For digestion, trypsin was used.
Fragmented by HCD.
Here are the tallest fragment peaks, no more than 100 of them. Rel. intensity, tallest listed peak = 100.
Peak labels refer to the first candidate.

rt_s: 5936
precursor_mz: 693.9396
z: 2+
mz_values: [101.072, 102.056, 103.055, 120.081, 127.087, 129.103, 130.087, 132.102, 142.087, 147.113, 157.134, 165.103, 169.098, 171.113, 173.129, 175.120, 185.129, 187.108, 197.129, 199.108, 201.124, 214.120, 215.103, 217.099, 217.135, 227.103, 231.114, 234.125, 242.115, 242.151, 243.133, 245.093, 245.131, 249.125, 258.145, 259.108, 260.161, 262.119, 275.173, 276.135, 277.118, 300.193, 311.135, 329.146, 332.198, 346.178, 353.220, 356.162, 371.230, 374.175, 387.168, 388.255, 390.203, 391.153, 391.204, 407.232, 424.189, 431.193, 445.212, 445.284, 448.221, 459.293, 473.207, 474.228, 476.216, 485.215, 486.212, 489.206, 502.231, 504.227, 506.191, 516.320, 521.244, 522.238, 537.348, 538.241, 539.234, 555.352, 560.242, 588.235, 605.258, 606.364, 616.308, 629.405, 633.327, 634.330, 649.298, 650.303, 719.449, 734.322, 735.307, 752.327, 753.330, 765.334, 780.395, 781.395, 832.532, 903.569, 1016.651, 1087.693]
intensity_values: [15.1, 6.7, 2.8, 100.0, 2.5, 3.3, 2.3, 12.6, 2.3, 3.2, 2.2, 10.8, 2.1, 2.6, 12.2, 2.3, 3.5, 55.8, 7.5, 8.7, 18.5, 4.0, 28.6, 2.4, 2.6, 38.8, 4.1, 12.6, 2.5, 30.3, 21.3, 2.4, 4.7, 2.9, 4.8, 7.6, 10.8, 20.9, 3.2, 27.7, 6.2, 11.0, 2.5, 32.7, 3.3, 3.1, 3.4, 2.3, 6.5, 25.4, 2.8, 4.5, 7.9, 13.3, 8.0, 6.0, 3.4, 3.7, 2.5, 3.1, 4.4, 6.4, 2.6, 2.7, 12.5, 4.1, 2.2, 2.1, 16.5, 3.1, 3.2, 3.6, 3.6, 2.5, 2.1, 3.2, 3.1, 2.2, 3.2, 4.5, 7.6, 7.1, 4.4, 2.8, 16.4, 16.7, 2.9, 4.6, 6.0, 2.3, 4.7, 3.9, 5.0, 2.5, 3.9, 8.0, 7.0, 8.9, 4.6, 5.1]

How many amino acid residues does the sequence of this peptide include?
The peptide has 13 residues.

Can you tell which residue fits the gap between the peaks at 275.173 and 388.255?
The distance between the peaks is 113.082, which fits the residue mass of leucine or isoleucine (L/I), 113.084.

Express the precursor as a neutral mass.
1385.865 Da. Working: subtract the proton mass 1.00728 from the m/z, then multiply by 2.

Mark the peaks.
147.113  y1+
275.173  y2+
388.255  y3+
459.293  y4+
606.364  y5+
719.449  y6+
832.532  y7+
903.569  y8+
1016.651  y9+
1087.693  y10+
201.124  b2+
300.193  b3+
371.230  b4+
555.352  b6+
129.103  y1-H2O+
130.087  y1-NH3+
258.145  y2-NH3+
353.220  b4-H2O+
173.129  a2+
332.198  int. IFA
445.284  int. ALIF
101.072  immonium Q
120.081  immonium F

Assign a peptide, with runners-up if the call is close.
SLVALALIFAIQK, probability 99%
Likely also present: DVNFEFPEFQL/2 at m/z 692.82, with y1+ 132.102, b2+ 215.103, y2+ 260.161, b3+ 329.146, y3+ 407.232, b4+ 476.216, b5+ 605.258, y5+ 633.327, b6+ 752.327, y6+ 780.395